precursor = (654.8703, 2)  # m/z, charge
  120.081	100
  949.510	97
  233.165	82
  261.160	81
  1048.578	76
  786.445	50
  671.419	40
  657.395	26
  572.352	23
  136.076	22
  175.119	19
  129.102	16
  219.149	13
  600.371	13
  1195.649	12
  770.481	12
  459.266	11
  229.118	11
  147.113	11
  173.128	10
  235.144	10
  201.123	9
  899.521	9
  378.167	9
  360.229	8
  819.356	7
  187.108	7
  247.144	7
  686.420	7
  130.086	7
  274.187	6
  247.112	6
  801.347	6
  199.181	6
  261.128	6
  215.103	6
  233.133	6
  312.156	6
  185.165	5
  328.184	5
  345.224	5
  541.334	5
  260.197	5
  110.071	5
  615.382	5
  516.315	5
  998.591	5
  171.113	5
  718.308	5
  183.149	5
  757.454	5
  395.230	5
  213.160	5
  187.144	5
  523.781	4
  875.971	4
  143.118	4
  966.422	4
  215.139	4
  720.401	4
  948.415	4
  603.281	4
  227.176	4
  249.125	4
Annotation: {"120.081": "Imm-F", "136.076": "Imm-Y", "143.118": "AV-CO internal", "171.113": "AV internal", "175.119": "y1", "185.165": "VL-CO internal", "187.108": "DV-CO internal", "213.160": "VL internal", "215.103": "DV internal", "219.149": "FV-CO internal", "233.165": "a2", "247.144": "FV internal", "261.160": "b2", "274.187": "y2", "328.184": "DVL internal", "345.224": "y3", "360.229": "b3", "378.167": "VYD internal", "459.266": "y4", "572.352": "y5", "671.419": "y6", "786.445": "y7", "949.510": "y8", "1048.578": "y9", "1195.649": "y10"}
Top candidate: IFVYDVLNAVR (confident, 99%)
Mods: none; Theoretical neutral mass: 1307.7238 Da; Error: +1.7 ppm; Share of listed intensity explained: 72%; Backbone bonds with an ion: 10 of 10; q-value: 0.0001; Residues the ladder does not order: none
Further peaks fit a co-eluting peptide: M[Oxidation]LADGVDTFVELGPGSVLK (3+), giving y1 147.113, y2 260.197, b2 261.128, y6 600.371, b6 603.281, y7 657.395, b7 718.308, y8 770.481, b8 819.356, y9 899.521, b9 966.422, y10 998.591

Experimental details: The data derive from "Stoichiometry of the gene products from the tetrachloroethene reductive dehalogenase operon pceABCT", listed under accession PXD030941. The sample analysed here came from Dehalobacter restrictus. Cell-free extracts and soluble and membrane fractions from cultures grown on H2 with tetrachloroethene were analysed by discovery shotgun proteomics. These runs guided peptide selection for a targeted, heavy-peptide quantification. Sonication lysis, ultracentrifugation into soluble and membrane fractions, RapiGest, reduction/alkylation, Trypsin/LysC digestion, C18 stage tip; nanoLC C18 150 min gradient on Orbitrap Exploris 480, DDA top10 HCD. Enzyme: trypsin. Recorded with HCD fragmentation (instrument: Orbitrap Exploris 480).